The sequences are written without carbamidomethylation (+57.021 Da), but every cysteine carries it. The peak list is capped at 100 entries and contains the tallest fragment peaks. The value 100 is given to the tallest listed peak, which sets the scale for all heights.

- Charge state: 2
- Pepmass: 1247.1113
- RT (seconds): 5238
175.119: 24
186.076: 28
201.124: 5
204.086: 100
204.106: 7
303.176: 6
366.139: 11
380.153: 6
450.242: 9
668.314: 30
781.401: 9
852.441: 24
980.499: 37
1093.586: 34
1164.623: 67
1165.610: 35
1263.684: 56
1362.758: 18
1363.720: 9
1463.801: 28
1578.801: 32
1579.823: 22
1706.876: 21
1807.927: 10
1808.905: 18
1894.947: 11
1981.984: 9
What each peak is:
m/z 1164.623: y(11)
m/z 1263.684: y(12)
m/z 980.499: y(9)
m/z 1093.586: y(10)
m/z 1578.801: y(15)
m/z 668.314: y(6)
m/z 1463.801: y(14)
m/z 852.441: y(8)
m/z 175.119: y(1)
m/z 1706.876: y(16)
m/z 1362.758: y(13)
m/z 1808.905: b(18)-NH3
m/z 1894.947: y(18)
m/z 1807.927: y(17)
m/z 1981.984: y(19)
m/z 781.401: y(7)
m/z 450.242: y(4)
m/z 303.176: y(3)
m/z 201.124: internal-TV
Match: SYGGFSSTQDTVVALQALSMFGAR, 99%
Modifications: none
Formula: C109H169N29O36S
Calculated monoisotopic mass: 2492.2006 Da
Precursor mass error: +3.0 ppm
Backbone bonds with an ion: 17 of 23
Species: Dreissena polymorpha
Observed mass: 2492.208 Da
Cleavage: one end was not made by the enzyme
Order not fixed by the main ion series: S1-F5, S19-M20, G22-A23

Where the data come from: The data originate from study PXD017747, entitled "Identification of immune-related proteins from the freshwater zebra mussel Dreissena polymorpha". Material from Dreissena polymorpha was analysed. Cleaved with trypsin. Recorded on Q Exactive HF.